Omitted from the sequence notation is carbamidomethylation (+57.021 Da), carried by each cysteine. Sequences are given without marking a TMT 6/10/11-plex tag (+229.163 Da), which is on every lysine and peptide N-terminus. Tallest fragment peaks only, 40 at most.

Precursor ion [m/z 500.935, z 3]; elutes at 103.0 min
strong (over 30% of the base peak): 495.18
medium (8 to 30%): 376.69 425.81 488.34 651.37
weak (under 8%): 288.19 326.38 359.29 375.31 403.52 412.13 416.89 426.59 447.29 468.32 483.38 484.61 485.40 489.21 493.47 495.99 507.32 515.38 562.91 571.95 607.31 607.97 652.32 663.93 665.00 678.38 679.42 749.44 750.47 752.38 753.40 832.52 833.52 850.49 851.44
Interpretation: VGEYATYEAIR
Assignment confidence: 0.99
Modifications: only the fixed ones
Matched intensity: 85%
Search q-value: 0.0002
From protein: Matrix metalloproteinase-14 (MMP14, P50281)
Protein positions: 135-145
Order taken from the database: V1-E3
Labelled peaks: 288.19 is y2+, 326.38 is y5++, 359.29 is y3+, 375.31 is b5++, 376.69 is y6++, 416.89 is b6-H2O++, 425.81 is b6++, 488.34 is y4+, 489.21 is y4+ isotope, 495.18 is prec-H2O+++, 507.32 is b7++, 515.38 is b3+, 571.95 is b8++, 607.31 is b9++, 651.37 is y5+, 652.32 is y5+ isotope, 663.93 is b10++, 678.38 is b4+, 679.42 is b4+ isotope, 749.44 is b5+, 750.47 is b5+ isotope, 752.38 is y6+, 753.40 is y6+ isotope, 850.49 is b6+, 851.44 is b6+ isotope

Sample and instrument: Sample: Homo sapiens. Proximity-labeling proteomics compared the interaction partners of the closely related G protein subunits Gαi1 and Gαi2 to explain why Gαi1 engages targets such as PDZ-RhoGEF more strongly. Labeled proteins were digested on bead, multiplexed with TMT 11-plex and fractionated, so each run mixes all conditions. Enzyme used for proteolysis: trypsin. MS/MS on Orbitrap Fusion, fragmentation by CID. Low-resolution MS/MS; allow 0.5 m/z on fragment masses.